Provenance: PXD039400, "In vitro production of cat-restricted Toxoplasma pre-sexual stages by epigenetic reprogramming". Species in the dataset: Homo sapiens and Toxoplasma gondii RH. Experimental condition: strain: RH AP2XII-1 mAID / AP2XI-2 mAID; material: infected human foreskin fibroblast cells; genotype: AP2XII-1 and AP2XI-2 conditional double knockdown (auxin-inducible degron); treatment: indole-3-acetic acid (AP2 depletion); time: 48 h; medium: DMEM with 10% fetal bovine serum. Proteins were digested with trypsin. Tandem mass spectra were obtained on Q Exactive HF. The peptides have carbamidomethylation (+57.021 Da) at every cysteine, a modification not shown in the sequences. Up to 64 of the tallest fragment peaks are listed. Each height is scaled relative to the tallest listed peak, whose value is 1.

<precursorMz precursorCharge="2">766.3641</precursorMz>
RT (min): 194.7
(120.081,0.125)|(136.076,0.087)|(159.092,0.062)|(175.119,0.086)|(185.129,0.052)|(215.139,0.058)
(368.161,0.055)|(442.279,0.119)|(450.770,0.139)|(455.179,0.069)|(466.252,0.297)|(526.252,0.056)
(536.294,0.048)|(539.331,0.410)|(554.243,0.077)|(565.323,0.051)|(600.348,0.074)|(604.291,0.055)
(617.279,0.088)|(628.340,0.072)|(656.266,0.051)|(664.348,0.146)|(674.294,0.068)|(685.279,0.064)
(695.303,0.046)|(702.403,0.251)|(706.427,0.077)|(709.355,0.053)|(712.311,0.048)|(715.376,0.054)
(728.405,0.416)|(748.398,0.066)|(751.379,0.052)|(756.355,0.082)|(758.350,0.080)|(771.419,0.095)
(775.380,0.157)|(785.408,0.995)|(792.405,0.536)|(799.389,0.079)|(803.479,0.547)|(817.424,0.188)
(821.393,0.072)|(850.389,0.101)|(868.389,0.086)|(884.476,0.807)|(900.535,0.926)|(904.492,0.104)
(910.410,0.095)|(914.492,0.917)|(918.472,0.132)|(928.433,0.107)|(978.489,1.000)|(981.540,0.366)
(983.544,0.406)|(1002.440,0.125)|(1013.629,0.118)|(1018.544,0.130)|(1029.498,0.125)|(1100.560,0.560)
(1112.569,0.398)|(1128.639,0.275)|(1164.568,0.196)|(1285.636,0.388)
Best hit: YGFWWQQTM[Oxidation]LR
Conf.: 0.99
Mods: oxidation on M9 | Monoisotopic mass: 1530.7078 Da | Error: +3.8 ppm | Cleavages seen: 6 of 10 | Observed mass: 1530.714 Da | Order not fixed by the main ion series: Y1-F3, T8-L10
Peak labels: y1 175.119, y4 536.294, y5 664.348, y6 792.405, y7 978.489, y8 1164.568, b3 368.161, b4 554.243, b6 868.389, y5-CH4SO 600.348, y6-CH4SO 728.405, y6-NH3 775.380, y7-CH4SO 914.492, imm F 120.081, imm Y 136.076, imm W 159.092